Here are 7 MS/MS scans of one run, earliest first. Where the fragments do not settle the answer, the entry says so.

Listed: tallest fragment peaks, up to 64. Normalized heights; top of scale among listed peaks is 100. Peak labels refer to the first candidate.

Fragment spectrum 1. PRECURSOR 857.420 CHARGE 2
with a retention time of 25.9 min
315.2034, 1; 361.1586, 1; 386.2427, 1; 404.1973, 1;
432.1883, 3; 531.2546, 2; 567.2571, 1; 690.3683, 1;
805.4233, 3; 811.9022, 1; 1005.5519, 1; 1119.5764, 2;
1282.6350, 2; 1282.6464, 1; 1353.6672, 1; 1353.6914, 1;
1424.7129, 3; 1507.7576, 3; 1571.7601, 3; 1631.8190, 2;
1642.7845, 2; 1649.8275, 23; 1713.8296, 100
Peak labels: 315.2034 y_3 +APK | 386.2427 y_4 +A | 805.4233 y_8 | 1119.5764 y_11 +DAK | 1282.6464 y_12 +Y | 1353.6914 y_13 +A | 1424.7129 y_14 +A | 1571.7601 y_15 +M(+15.99) | 1642.7845 y_16 +A | 361.1586 b_4 | 432.1883 b_5 +A | 1507.7576 y_15-CH4SO | 531.2546 b_6-CH4SO | 404.1973 a_5 | 1713.8296 prec
Call: AAM(+15.99)AAYDAKNYAAAAPK 90%
Modified residues: oxidation on M3; Monoisotopic mass: 1712.8192 Da; Neutral mass: 1712.825 Da

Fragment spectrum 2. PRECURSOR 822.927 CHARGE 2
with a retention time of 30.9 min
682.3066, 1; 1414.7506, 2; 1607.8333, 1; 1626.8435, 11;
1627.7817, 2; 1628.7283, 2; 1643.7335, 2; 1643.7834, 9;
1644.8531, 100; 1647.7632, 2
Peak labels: 682.3066 y_6 | 1414.7506 y_12 | 1644.8531 prec
Call: ETLKSYKIFDESGK 60%
Neutral mass: 1643.839 Da

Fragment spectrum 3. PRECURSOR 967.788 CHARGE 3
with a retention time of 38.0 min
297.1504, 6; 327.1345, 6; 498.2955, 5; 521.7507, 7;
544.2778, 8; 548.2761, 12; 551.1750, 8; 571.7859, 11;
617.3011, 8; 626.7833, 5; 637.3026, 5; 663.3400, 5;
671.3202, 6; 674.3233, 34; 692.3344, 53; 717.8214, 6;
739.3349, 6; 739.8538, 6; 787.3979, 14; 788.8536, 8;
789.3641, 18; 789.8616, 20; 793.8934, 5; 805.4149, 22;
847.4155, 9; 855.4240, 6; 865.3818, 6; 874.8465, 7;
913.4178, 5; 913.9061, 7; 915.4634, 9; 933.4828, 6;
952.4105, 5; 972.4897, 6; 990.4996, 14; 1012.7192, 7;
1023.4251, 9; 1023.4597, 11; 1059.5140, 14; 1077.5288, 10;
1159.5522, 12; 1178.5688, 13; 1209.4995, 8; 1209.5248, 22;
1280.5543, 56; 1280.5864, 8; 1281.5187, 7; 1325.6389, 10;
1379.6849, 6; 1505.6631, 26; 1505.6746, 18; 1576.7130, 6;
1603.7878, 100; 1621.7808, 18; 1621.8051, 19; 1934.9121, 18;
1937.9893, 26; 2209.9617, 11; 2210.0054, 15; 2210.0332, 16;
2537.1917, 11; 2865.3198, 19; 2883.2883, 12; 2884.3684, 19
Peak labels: 548.2761 y_6 | 692.3344 y_8 +GS | 805.4149 y_9 +I | 933.4828 y_10 +Q | 990.4996 y_11 +G | 1077.5288 y_12 +S | 1178.5688 y_13 +T | 1325.6389 y_14 +F | 1621.7808 y_18 | 865.3818 b_8 | 952.4105 b_9 +S | 1023.4251 b_10 +A | 1209.5248 b_11 +W | 1280.5543 b_12 +A | 717.8214 b_14++ +PG | 1505.6746 b_15 +A | 1576.7130 b_16 +A | 788.8536 b_16++ | 2210.0054 b_22 | 617.3011 y_7-H2O | 674.3233 y_8-H2O | 787.3979 y_9-H2O | 915.4634 y_10-H2O | 972.4897 y_11-H2O | 1059.5140 y_12-H2O | 1603.7878 y_18-H2O | 2537.1917 y_27-H2O
Call: SVC(+57.02)SSTDKSAWAPGAAFTSGQIGSGTGTGR 99%
Modified residues: carbamidomethylation on C3; Monoisotopic mass: 2900.3359 Da; Neutral mass: 2900.342 Da

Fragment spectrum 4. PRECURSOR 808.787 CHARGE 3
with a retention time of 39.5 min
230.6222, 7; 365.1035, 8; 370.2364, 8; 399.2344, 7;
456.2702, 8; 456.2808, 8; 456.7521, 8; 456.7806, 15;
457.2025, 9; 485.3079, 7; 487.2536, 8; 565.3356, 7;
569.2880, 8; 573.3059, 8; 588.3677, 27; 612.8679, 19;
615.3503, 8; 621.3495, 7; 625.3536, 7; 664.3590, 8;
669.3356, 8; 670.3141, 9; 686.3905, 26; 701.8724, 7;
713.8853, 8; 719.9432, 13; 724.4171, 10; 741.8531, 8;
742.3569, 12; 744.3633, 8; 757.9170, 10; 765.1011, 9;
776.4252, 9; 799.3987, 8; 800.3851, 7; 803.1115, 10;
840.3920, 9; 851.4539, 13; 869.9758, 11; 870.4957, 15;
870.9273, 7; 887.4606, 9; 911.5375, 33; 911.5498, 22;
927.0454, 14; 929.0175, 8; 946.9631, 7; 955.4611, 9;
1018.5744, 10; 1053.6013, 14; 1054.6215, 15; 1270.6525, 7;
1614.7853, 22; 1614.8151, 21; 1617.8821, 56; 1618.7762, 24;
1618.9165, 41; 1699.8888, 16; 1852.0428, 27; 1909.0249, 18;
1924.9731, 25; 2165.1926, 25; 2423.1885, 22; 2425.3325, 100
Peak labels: 911.5375 y_8 | 456.2702 y_8++ | 1053.6013 y_10 +AA | 1852.0428 y_19 | 1018.5744 y_21++ +AL | 2165.1926 y_22 +E | 765.1011 y_23+++ +K | 573.3059 b_5 | 686.3905 b_6 +L | 869.9758 b_18++ | 399.2344 y_7-NH3++ | 803.1115 prec-NH3+++
Call: MKEALLSTNGGVGIAAPQVGINRK 90%
Modified residues: none; Monoisotopic mass: 2423.3319 Da; Neutral mass: 2423.339 Da

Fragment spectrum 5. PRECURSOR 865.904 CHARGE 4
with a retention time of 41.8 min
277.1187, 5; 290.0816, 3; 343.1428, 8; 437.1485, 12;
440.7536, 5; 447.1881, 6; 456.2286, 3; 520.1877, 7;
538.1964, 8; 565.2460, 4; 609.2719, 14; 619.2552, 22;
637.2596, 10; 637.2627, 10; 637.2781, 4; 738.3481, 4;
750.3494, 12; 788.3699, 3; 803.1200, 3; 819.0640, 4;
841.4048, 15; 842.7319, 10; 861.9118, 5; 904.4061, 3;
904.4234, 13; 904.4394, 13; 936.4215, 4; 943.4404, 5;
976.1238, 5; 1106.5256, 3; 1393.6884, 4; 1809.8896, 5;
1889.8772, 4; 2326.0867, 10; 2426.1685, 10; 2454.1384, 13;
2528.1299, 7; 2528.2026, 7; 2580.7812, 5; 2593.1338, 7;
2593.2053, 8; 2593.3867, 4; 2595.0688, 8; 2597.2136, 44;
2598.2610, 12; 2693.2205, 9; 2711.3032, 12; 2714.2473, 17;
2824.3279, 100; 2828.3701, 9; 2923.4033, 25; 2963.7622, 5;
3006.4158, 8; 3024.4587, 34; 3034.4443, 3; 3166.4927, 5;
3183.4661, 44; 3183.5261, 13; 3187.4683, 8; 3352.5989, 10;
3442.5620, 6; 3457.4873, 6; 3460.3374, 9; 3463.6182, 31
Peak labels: 440.7536 y_7++ | 1809.8896 y_16 | 1106.5256 y_20++ | 2326.0867 y_21 +N | 2454.1384 y_22 +Q | 904.4234 y_25+++ +DAA | 2824.3279 y_26 +I | 2923.4033 y_27 +V | 3024.4587 y_28 +T | 277.1187 b_2 +FE | 437.1485 b_3 +C(+57.02) | 538.1964 b_4 +T | 637.2627 b_5 +V | 750.3494 b_6 +I | 936.4215 b_8 +DA | 2693.2205 y_25-H2O | 3006.4158 y_28-H2O | 3166.4927 y_29-H2O | 520.1877 b_4-H2O | 619.2552 b_5-H2O | 609.2719 a_5 | 290.0816 EC(+57.02) internal
Call: FEC(+57.02)TVIDAAQNGVMDSSSRPNADDSTLRTFR 90%
Modified residues: carbamidomethylation on C3; Monoisotopic mass: 3459.5783 Da; Neutral mass: 3459.587 Da

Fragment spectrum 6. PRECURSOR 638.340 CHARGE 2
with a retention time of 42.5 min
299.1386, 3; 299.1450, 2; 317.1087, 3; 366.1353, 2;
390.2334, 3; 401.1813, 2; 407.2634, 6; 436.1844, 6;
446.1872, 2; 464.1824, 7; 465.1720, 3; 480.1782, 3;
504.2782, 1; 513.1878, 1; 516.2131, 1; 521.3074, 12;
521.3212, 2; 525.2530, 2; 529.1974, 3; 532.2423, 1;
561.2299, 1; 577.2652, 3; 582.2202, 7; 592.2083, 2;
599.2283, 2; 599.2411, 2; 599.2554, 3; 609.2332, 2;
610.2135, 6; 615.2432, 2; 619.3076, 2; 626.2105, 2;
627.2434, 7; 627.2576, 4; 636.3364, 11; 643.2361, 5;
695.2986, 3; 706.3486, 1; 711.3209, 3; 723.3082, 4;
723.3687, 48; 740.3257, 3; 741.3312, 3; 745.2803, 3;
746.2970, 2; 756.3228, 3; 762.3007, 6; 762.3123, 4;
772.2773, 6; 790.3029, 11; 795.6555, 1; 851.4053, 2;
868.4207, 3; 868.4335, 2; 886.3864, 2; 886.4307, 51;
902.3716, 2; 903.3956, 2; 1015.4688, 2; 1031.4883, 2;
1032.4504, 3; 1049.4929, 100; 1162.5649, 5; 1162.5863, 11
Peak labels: 407.2634 y_3 +FLK | 521.3074 y_4 +N | 636.3364 y_5 +D | 723.3687 y_6 +S | 886.4307 y_7 +Y | 1049.4929 y_8 +Y | 525.2530 y_8++ | 1162.5863 y_9 +I | 390.2334 b_3 +IIY | 504.2782 y_4-NH3 | 619.3076 y_5-NH3 | 706.3486 y_6-NH3 | 868.4207 y_7-H2O | 1031.4883 y_8-H2O | 317.1087 SDN internal
Call: IIYYSDNFLK 99%
Modified residues: none; Monoisotopic mass: 1274.6547 Da; Neutral mass: 1274.665 Da

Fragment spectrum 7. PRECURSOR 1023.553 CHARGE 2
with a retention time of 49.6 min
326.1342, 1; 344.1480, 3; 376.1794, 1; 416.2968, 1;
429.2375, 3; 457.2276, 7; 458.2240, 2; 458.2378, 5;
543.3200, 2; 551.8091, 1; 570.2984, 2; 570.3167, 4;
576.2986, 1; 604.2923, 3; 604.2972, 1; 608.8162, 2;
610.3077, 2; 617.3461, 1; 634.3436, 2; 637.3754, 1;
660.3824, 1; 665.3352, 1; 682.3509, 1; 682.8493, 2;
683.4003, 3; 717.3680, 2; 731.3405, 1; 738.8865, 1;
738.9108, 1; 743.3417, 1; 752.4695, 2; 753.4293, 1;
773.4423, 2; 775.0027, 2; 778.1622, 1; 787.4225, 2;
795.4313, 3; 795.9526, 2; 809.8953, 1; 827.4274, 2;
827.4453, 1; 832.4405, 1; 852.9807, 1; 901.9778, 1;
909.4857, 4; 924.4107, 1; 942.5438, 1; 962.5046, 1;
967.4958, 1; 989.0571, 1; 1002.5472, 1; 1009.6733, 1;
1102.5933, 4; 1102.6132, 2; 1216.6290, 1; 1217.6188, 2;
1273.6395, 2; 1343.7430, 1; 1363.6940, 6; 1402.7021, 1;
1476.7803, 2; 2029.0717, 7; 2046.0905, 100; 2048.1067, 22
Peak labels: 416.2968 y_3 +IKR | 1102.5933 y_9 | 1216.6290 y_10 +N | 608.8162 y_10++ | 1363.6940 y_11 +F | 682.3509 y_11++ | 1476.7803 y_12 +I | 738.8865 y_12++ | 795.4313 y_13++ +I | 909.4857 y_15++ +DI | 344.1480 b_3 +IDD | 457.2276 b_4 +I | 570.3167 b_5 +I | 683.4003 b_6 +I | 326.1342 b_3-H2O | 2046.0905 prec | 682.8493 y_11++ M+1
Call: IDDIIIFNSLEQNDIKR 99%
Modified residues: none; Monoisotopic mass: 2045.0793 Da; Neutral mass: 2045.091 Da

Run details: Organism: Chryseobacterium nematophagum. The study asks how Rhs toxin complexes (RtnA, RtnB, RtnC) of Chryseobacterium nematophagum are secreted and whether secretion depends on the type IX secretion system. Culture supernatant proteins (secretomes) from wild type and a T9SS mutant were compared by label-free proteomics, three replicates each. Recorded for this sample: material: culture supernatant (secreted proteins); genotype: wild type; time: overnight culture; extract: TCA precipitation. Protease for the digest: trypsin. Instrument for these spectra: timsTOF HT.